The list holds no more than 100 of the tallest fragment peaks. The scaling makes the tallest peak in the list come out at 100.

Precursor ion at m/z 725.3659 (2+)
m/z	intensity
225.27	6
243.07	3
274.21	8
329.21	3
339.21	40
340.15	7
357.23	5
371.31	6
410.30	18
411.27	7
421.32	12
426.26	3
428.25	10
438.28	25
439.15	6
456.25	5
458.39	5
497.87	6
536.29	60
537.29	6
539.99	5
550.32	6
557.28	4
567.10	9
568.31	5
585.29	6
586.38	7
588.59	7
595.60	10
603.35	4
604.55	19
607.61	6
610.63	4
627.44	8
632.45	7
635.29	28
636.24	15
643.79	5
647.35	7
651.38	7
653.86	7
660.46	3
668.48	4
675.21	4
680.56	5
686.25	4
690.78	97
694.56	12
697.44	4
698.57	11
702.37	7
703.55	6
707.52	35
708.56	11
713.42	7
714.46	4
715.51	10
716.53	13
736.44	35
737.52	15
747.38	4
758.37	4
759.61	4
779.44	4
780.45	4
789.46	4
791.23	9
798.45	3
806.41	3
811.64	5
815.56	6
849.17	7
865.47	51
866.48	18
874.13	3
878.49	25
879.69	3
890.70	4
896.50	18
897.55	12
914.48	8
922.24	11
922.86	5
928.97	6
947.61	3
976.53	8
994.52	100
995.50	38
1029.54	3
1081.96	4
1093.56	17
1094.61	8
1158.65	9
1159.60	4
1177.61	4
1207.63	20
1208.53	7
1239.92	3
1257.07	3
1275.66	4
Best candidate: ELNVEETVDFVR
Assignment confidence: 99%
Mods: none | Matched intensity: 55% | Bonds covered: 10 of 11 | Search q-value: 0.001 | From protein: Proteasome subunit beta (ACA1_057790, L8GX50) | Location: 188-199 | Protein's organism: Acanthamoeba castellanii | Precursor neutral mass: 1448.717 Da | Cleavage: one end was not made by the enzyme | Stretches of unproven order: E1-L2
Fragment matches: y2 +VR (274.21) | y3 +F (421.32) | y4 +D (536.29) | y5 +V (635.29) | y6 +T (736.44) | y7 +E (865.47) | y8 +E (994.52) | y9 +V (1093.56) | y10 +N (1207.63) | y10++ (604.55) | b2 +EL (243.07) | b3 +N (357.23) | b4 +V (456.25) | b5 +E (585.29) | b8 +ETV (914.48) | b9 +D (1029.54) | b11 +FV (1275.66) | y8-H2O (976.53) | b3-H2O (339.21) | b4-H2O (438.28) | b7-NH3 (798.45) | b8-H2O (896.50) | b10-H2O (1158.65) | a3 (329.21) | a4 (428.25) | a5 (557.28) | precursor-H2O++ (716.53) | y4 isotope (537.29) | y5 isotope (636.24) | y6 isotope (737.52) | y7 isotope (866.48) | b8-H2O isotope (897.55) | y8 isotope (995.50) | y9 isotope (1094.61) | y10 isotope (1208.53)

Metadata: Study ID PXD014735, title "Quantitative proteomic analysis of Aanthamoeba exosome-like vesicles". The sample is from Acanthamoeba castellanii. Recorded for this sample: strain: ATCC 30010; material: extracellular vesicles from culture supernatant; medium: PYG medium (proteose peptone yeast extract glucose); extract: exosome-like vesicle protein, trypsin digest, desalted. The digest was prepared with trypsin. MS/MS on LTQ Orbitrap, fragmentation by CID. The fragment scans are low resolution (about ±0.5 m/z).